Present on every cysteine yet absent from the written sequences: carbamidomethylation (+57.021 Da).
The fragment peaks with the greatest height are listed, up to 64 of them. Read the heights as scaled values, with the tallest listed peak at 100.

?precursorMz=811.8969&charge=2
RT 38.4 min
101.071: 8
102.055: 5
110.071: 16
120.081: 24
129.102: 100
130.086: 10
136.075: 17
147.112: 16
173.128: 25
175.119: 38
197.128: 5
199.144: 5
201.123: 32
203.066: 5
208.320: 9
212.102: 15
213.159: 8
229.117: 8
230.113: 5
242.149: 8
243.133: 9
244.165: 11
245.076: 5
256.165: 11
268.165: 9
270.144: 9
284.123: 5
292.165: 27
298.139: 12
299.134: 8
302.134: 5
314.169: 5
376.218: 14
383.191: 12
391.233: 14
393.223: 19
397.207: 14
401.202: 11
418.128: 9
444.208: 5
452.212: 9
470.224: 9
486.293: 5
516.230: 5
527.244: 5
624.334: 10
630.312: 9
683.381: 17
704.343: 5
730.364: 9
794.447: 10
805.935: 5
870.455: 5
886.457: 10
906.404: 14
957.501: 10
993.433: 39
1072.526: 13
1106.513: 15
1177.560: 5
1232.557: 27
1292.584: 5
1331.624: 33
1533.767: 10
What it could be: {"YKVCN[Deamidated]YGLTFTQK": "99%"}
Modified residues: deamidation on N5 | Formula: C74H111N17O22S | Theoretical neutral mass: 1621.7810 Da | Precursor mass error: -1.1 ppm | Share of listed intensity explained: 39% | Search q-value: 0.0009 | Order not fixed by the main ion series: Y6-L8, T9-F10, T11-Q12
Matched peaks: y1 = 147.112, y3 = 376.218, y5 = 624.334, y8 = 957.501, y9 = 1072.526, y10 = 1232.557, y11 = 1331.624, y12^2 = 730.364, b2 = 292.165, b3 = 391.233, y1-18 = 129.102, y1-17 = 130.086, imm. Q = 101.071, imm. F = 120.081, imm. Y = 136.075

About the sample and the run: This one is from Homo sapiens. Conditions of this sample: material: right atrium biopsy; clinical group: mitral valve regurgitation; fraction: 3. Digestion protease: trypsin. Note that the data were acquired on Q Exactive with HCD fragmentation.